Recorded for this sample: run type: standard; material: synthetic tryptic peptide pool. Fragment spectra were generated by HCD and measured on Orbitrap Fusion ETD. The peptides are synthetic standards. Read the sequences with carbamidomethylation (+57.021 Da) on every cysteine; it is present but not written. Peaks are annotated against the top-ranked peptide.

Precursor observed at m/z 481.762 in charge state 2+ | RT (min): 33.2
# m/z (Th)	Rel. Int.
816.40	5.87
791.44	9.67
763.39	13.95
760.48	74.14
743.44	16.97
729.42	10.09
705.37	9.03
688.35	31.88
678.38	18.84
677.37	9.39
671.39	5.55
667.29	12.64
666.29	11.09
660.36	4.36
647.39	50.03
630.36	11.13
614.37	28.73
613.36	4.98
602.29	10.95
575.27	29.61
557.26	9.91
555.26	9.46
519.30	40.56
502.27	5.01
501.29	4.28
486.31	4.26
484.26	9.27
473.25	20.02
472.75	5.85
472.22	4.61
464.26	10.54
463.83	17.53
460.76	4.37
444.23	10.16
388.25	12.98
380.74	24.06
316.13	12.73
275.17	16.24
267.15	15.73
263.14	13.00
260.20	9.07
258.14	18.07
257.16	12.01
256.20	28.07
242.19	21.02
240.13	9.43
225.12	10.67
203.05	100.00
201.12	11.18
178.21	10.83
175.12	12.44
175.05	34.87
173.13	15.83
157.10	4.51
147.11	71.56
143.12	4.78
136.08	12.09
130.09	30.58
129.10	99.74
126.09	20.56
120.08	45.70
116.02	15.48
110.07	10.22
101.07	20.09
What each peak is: 147.11 y1 +K, 275.17 y2 +Q, 388.25 y3 +L, 519.30 y4 +M, 647.39 y5 +K, 760.48 y6 +L, 380.74 y6^2+, 203.05 b1 +[Acetyl]-C, 316.13 b2 +L, 444.23 b3 +K, 575.27 b4 +M, 688.35 b5 +L, 816.40 b6 +Q, 129.10 y1-H2O, 130.09 y1-NH3, 257.16 y2-H2O, 258.14 y2-NH3, 502.27 y4-NH3, 630.36 y5-NH3, 743.44 y6-NH3, 557.26 b4-H2O, 175.05 a1, 472.75 prec-H2O^2+, 473.25 prec-NH3^2+, 242.19 int(LK), 486.31 int(LKML), 101.07 Q immonium
Candidates, best first:
1. [Acetyl]-CLKMLQK (0.90)
PTMs: acetylation on the N-terminus
Calculated mass: 961.5089 Da
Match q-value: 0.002
Observed mass: 961.509 Da